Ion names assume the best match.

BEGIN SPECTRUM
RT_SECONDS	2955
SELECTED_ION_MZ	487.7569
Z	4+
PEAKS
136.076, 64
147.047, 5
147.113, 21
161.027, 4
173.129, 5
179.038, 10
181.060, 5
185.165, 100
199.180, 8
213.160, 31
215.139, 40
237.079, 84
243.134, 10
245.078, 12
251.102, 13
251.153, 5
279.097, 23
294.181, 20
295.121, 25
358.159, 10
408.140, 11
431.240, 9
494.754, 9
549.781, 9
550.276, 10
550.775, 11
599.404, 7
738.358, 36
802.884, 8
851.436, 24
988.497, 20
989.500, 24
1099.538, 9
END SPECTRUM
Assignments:
mz,ion
147.113,y1
294.181,y2
431.240,y3
738.358,y6
851.436,y7
988.497,y8
494.754,y8(2+)
213.160,b2
1099.538,y9-17
549.781,y9-18(2+)
802.884,y13-18(2+)
185.165,a2
215.139,internal IE-28
243.134,internal IE
245.078,internal ED
251.102,internal DY-28
279.097,internal DY
358.159,internal IED
408.140,internal EDY
136.076,Imm-Y
989.500,y8 iso1
Call: IVIEDYVQHLSGYHFK
Match probability: 90%
Close rivals: nothing close
Theoretical neutral mass: 1946.9890 Da
Precursor mass error: +4.8 ppm
Species: Mus musculus
Residues whose order the peaks leave open: I1-V2, I3-Q8, S11-Y13

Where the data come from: Taxonomy: Mus musculus. Protein cleavage by trypsin. Acquisition was done on Q Exactive.